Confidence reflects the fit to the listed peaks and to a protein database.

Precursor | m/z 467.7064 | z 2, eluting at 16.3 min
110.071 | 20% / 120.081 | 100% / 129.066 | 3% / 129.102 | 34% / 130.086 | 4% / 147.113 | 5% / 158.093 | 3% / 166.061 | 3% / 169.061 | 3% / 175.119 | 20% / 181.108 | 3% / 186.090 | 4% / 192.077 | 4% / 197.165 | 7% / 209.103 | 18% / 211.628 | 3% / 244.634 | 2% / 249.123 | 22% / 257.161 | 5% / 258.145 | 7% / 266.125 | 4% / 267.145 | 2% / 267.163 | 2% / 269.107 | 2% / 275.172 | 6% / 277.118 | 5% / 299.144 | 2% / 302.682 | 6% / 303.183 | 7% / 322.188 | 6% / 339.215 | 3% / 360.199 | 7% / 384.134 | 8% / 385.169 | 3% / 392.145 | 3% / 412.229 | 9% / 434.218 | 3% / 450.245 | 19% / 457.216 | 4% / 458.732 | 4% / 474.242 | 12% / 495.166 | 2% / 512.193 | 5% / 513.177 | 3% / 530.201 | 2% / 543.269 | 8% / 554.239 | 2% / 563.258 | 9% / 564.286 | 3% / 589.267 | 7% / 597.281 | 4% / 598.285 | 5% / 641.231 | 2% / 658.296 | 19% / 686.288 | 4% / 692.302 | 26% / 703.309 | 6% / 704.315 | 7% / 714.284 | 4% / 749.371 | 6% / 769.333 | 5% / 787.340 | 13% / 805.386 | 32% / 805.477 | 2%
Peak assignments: 147.113 (y1 +K), 275.172 (y2 +Q), 412.229 (y3 +H), 543.269 (y4 +M), 658.296 (y5 +D), 787.340 (y6 +E), 277.118 (b2 +FE), 392.145 (b3 +D), 129.102 (y1-18), 130.086 (y1-17), 257.161 (y2-18), 258.145 (y2-17), 769.333 (y6-18), 385.169 (y6-18^2), 249.123 (a2), 266.125 (HQ internal), 269.107 (MH internal), 384.134 (DMH internal), 512.193 (DMHQ internal), 513.177 (EDMH internal), 110.071 (immonium H), 120.081 (immonium F)
Hits: {"FEDMHQK": "99%"}
Calculated mass: 933.4015 Da | Neutral mass: 933.398 Da | Order not shown by the fragments: none
Probable second peptide in the scan: AHIQM(ox)VNDNGQR/3 at m/z 466.89, with 175.119 (y1), 209.103 (b2), 322.188 (b3), 360.199 (y3), 450.245 (b4), 474.242 (y4), 589.267 (y5), 597.281 (b5), 703.309 (y6)

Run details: The sample: organism: Brassica napus; material: rapeseed protein isolate; extract: alkaline extraction, acid precipitation, soluble at pH 7.2, ultrafiltration 3 kDa. Proteins were subjected to digestion with trypsin. The instrument in this experiment was Orbitrap Exploris 480; ions were fragmented by HCD.